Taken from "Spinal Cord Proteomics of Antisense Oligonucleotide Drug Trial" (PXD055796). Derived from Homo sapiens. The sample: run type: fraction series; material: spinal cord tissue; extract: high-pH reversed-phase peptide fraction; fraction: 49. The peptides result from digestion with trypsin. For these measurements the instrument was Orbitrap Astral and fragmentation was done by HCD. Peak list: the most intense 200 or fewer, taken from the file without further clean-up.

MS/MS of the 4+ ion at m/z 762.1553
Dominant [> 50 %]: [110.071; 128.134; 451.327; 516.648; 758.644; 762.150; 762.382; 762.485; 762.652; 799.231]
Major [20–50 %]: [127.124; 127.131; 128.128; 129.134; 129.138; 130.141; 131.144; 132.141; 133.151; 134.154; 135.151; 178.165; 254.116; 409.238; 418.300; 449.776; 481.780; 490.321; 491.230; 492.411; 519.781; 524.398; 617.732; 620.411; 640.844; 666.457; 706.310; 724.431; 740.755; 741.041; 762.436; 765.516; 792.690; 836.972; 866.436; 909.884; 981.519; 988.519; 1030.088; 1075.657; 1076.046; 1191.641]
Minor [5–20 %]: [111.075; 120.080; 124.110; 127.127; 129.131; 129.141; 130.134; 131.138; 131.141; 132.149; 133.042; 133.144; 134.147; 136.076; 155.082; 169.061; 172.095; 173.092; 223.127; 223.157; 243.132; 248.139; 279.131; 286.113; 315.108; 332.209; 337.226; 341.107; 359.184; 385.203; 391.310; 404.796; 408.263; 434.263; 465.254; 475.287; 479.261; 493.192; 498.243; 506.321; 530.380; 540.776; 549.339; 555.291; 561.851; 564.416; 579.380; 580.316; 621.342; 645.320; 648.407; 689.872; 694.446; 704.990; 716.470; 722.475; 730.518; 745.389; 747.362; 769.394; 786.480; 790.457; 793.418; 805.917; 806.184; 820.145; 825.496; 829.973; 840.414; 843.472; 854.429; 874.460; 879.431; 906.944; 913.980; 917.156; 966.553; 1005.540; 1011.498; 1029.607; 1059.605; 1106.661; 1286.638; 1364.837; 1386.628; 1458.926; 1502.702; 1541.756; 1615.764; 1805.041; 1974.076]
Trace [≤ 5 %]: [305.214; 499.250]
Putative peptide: (+304.21)-LLYMHM(+15.99)LGYPAHFGQLEC(+57.02)LK(+304.21) (prob. 98%)
Elemental formula: C128[13C]14H219N29[15N]4O34S3
Precursor error: -0.5 ppm
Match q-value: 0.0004
Protein: AP-1 complex subunit gamma-1 (AP1G1, O43747)
Residues: 53-72
Species: Homo sapiens
Precursor neutral mass: 3044.592 Da
Peaks accounted for:
imm H 110.071
imm H isotope 111.075
imm F 120.080
tag reporter 127.124
tag reporter 127.127
tag reporter 127.131
tag reporter 128.128
tag reporter 128.134
tag reporter 129.131
tag reporter 129.134
tag reporter 129.138
tag reporter 129.141
tag reporter 130.134
tag reporter 130.141
tag reporter 131.138
tag reporter 131.141
tag reporter 131.144
tag reporter 132.141
tag reporter 132.149
imm C(cam) 133.042
tag reporter 133.144
tag reporter 133.151
tag reporter 134.147
tag reporter 134.154
tag reporter 135.151
imm Y 136.076
intact tag 305.214
b1 418.300
y1 451.327
y9^3 479.261
b5^2 481.780
b6^2 555.291
y8-H2O^2 640.844
a3 666.457
b3 694.446
y3 724.431
y16^3 741.041
y10-NH3^2 745.389
precursor^4 762.150
y11-H2O^2 793.418
b11^2 805.917
b4 825.496
b12^2 874.460
y5 966.553